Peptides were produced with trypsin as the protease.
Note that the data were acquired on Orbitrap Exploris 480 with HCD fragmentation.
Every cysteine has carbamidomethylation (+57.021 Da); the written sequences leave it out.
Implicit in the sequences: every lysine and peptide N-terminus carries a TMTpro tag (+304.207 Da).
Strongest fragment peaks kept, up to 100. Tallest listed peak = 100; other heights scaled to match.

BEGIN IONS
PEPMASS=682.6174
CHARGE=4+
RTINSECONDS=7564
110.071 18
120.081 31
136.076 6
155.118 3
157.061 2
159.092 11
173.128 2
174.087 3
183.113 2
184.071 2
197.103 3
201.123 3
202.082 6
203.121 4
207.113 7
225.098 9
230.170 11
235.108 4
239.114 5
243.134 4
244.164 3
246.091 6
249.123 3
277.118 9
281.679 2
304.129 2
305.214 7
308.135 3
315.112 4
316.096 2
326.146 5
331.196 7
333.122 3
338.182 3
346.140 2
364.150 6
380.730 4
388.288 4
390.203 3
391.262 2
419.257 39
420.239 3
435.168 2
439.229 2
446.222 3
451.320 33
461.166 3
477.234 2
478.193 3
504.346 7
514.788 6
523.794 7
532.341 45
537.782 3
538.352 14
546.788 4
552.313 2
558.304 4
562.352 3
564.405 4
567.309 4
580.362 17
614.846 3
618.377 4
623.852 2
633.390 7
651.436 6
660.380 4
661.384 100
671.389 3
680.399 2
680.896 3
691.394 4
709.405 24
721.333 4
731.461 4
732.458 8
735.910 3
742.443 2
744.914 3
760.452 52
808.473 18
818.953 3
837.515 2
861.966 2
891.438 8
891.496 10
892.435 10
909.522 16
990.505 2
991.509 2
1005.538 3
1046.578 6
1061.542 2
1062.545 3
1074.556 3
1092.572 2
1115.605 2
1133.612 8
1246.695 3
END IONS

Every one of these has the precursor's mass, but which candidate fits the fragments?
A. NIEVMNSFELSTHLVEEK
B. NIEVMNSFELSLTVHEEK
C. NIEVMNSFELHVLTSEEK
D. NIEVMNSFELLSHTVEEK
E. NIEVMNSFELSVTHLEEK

D
A count of matched b and y ions gives 17 for A, 18 for B, 16 for C, 22 for D and 16 for E.

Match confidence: 99%
Assigned peaks:
110.071  H immonium
120.081  F immonium
173.128  int LS-CO
174.087  int NS-CO
183.113  int LS-H2O
184.071  int NS-H2O
197.103  int SH-CO
201.123  int LS
202.082  int NS
207.113  int SF-CO
225.098  int SH
235.108  int SF
239.114  int HT
243.134  int IE
246.091  int MN
249.123  int FE-CO
277.118  int FE
281.679  y2-H2O++
305.214  cleaved tag
308.135  int SHT-H2O
315.112  int MNS-H2O
326.146  int SHT
333.122  int MNS
338.182  int LSH
346.140  int SFE-H2O
364.150  int SFE
390.203  int FEL
391.262  a1
419.257  b1
439.229  int LSHT
451.320  y1
477.234  int SFEL
478.193  int NSFE
504.346  a2
514.788  y6-H2O++
523.794  y6++
532.341  b2
558.304  y7-H2O++
562.352  y2-H2O
567.309  y7++
580.362  y2
614.846  y8-H2O++
623.852  y8++
633.390  a3
661.384  b3
671.389  y9-H2O++
680.399  y9++
680.896  y9++ isotope
691.394  y3-H2O
709.405  y3
732.458  a4
735.910  y10-H2O++
742.443  b4-H2O
744.914  y10++
760.452  b4
808.473  y4
861.966  y12++
891.496  b5
909.522  y5
1005.538  b6
1046.578  y6
1074.556  b16++
1092.572  b7
1115.605  y7-H2O
1133.612  y7
1246.695  y8